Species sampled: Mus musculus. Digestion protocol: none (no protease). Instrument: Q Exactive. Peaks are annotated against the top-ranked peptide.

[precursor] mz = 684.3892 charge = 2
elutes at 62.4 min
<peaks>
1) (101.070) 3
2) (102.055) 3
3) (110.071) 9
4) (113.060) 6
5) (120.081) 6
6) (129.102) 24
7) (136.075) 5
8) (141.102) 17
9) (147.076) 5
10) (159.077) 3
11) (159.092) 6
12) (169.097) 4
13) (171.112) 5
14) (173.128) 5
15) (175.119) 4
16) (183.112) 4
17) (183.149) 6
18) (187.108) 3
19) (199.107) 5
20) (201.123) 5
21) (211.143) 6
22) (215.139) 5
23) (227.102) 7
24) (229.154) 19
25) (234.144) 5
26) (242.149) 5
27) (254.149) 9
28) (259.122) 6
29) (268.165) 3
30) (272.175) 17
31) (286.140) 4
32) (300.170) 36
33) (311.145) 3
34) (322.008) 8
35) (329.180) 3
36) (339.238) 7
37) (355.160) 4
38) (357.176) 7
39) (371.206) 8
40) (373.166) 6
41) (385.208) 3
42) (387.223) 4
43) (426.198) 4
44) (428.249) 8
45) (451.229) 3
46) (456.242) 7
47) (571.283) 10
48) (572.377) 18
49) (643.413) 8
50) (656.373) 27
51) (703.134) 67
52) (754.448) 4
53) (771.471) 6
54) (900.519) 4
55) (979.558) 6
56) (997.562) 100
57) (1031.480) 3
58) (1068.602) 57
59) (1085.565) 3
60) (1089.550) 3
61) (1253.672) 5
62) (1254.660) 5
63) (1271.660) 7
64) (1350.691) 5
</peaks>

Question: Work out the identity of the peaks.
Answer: y2 +SK at 234.14, y5 +PLK at 572.38, y6 +A at 643.41, y7 +Q at 771.47, y8 +E at 900.52, y9 +P at 997.56, y10 +A at 1068.60, b2 +LW at 300.17, b3 +A at 371.21, y1-18 at 129.10, y7-17 at 754.45, y9-18 at 979.56, a2 at 272.18, internal-AP-28 at 141.10, internal-AP at 169.10, internal-PL-28 at 183.15, internal-PE-28 at 199.11, internal-PL at 211.14, internal-PE at 227.10, internal-PLK at 339.24, internal-PEQ at 355.16, internal-APEQ at 426.20, imm. Q at 101.07, imm. E at 102.06, imm. W at 159.09

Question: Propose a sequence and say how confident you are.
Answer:
* LWAPEQAPLKSK, probability 0.99

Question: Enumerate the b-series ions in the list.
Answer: b2 and b3.

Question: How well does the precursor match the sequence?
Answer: The calculated value is m/z 684.3877, and the resulting error is +2.2 ppm.

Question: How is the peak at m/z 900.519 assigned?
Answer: mz=900.519; ion=y8; description=the last 8 residues (EQAPLKSK), charge 1+